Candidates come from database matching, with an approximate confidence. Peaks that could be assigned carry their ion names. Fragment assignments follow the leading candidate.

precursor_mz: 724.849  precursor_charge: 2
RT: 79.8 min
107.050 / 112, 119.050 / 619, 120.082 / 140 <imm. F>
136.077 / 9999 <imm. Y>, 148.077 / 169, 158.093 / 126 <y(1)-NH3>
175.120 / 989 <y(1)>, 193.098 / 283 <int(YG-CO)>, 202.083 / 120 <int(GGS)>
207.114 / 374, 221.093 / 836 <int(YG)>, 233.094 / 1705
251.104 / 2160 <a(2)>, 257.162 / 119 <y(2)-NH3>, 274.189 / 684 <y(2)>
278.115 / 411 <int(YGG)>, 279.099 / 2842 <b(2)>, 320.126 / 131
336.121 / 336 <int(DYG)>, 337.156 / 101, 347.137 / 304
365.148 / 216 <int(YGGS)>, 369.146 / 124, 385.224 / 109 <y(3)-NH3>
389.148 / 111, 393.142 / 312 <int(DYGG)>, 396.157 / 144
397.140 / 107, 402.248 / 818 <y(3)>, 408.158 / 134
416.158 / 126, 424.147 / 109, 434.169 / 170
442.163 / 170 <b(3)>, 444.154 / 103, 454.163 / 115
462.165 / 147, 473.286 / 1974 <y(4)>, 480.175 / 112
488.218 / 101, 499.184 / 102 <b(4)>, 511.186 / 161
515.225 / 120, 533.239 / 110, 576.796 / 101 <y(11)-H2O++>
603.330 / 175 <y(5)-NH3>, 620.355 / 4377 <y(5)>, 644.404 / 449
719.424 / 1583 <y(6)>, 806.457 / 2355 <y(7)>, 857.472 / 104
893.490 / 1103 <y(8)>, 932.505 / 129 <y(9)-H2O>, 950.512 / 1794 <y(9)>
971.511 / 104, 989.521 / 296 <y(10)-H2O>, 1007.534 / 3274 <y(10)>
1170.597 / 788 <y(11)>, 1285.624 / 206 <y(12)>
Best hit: YDYGGSSVFAQVR - 99%
PTMs: none; Matched intensity: 86%; Backbone bonds with an ion: 12 of 12; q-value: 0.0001; Observed mass: 1447.683 Da; Order not shown by the fragments: none

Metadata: The study covers Ixodes scapularis and Oryctolagus cuniculus. The study identifies proteins forming the inner core layer of Ixodes scapularis attachment cement, aiming to find targets whose disruption would prevent tick feeding. Cement was isolated by laser-capture microdissection from cryosections of rabbit skin biopsies at sites where adult female ticks had been attached for 6 h or 24 h, and proteins were identified by LC-MS/MS, with unfed tick mouthparts used for comparison. Digestion of the proteins employed trypsin. Instrument: Q Exactive HF.